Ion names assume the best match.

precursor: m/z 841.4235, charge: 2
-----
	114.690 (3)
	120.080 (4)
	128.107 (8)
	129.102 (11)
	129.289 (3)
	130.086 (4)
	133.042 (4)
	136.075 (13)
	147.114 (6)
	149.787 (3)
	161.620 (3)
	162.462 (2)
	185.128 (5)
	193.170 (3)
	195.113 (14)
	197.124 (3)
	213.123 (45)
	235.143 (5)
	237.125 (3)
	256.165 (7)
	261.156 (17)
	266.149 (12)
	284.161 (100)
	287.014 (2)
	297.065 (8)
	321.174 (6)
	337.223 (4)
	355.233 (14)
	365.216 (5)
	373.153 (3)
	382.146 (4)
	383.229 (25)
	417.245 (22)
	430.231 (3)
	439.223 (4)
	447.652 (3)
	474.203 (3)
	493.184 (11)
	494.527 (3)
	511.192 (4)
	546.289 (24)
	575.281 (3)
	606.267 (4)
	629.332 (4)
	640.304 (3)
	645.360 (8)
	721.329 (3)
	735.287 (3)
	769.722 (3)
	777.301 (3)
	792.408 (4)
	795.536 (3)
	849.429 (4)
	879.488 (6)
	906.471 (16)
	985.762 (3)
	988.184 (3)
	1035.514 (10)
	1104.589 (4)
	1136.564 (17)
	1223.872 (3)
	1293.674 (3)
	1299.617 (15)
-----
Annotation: {"immonium F": 120.08, "a1": 128.11, "y1-H2O": 129.10, "y1-NH3": 130.09, "immonium Y": 136.08, "y1": 147.11, "a2": 185.13, "b2-H2O": 195.11, "b2": 213.12, "a3": 256.17, "y2": 261.16, "b3-H2O": 266.15, "b3": 284.16, "a4": 355.23, "b4-H2O": 365.22, "b4": 383.23, "y4": 417.25, "b5": 546.29, "b6-H2O": 629.33, "y6": 645.36, "y9": 906.47, "y10": 1035.51, "b11": 1136.56, "y12": 1299.62}
Likeliest peptide: (ac)-LGAVYTEGGFVEGVNK
Assignment confidence: 99%
Elemental formula: C76H116N18O25
Taxon: Homo sapiens
Precursor neutral mass: 1680.832 Da

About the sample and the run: The origin of the sample is Homo sapiens. Cleaved with trypsin. Note that fragmentation was by HCD.